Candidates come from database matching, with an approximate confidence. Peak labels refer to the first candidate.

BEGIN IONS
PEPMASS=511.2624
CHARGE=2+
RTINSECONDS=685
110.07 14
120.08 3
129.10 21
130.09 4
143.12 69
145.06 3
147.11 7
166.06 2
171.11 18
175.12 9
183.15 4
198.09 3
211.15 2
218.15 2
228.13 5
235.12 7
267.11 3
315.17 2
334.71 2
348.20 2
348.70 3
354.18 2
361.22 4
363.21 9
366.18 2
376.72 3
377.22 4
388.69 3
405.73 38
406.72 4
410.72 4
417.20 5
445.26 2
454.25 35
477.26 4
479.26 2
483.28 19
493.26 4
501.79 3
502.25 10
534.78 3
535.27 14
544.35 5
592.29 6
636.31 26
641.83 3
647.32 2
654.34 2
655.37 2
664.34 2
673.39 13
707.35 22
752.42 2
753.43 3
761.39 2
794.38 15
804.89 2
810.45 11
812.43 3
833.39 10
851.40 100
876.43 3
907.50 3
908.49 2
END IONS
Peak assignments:
143.12	a2
145.06	int. GS
171.11	b2
175.12	y1
228.13	b3
315.17	b4
354.18	y6++
361.22	y3
388.69	y7-H2O++
417.20	y8-H2O++
502.25	precursor-H2O++
535.27	y4
636.31	y5
707.35	y6
794.38	y7
833.39	y8-H2O
851.40	y8
Matches:
1. GIGSATC(pam)SVR (prob. 45%)
2. GLGSATC(pam)SVR (prob. 45%)
Precursor neutral mass: 1020.510 Da

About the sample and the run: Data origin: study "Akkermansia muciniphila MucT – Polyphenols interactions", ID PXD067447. The sample was prepared from Akkermansia muciniphila ATCC BAA-835. Sample conditions: strain: MucT (ATCC BAA-835); material: cells; medium: basal medium; treatment: vehicle control; time: 12 h. Digestion was done with trypsin. Spectra were acquired by HCD fragmentation; the instrument was Orbitrap Exploris 480.